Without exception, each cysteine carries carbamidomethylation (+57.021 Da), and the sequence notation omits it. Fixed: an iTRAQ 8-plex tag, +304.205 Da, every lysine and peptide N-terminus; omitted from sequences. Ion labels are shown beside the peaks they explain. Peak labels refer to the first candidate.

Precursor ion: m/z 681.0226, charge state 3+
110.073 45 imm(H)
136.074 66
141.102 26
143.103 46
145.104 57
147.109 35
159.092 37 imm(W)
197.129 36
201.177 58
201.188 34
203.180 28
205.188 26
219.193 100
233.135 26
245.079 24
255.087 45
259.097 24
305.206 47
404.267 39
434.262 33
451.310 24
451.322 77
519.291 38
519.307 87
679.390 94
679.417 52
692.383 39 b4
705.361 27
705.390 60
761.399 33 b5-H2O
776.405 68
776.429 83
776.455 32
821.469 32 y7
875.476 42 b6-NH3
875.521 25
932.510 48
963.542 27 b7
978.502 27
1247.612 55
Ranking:
* SSVNSIAWAPHELGLR - 60%
Measured neutral mass: 2040.046 Da
Another precursor seems to contribute: VDWAVGADELGGGGK (3+, m/z 680.35): y1 451.32, b2 519.31, b3 705.39, b4 776.43, b6 932.51, b9 1247.61

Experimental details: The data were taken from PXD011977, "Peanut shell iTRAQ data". The sample originates from Arachis hypogaea. Experimental condition: run type: fraction series; material: shell; extract: high-pH reversed-phase peptide fraction; itraq channels: mixed treatment conditions. enzyme=trypsin. The instrument used was TripleTOF 5600.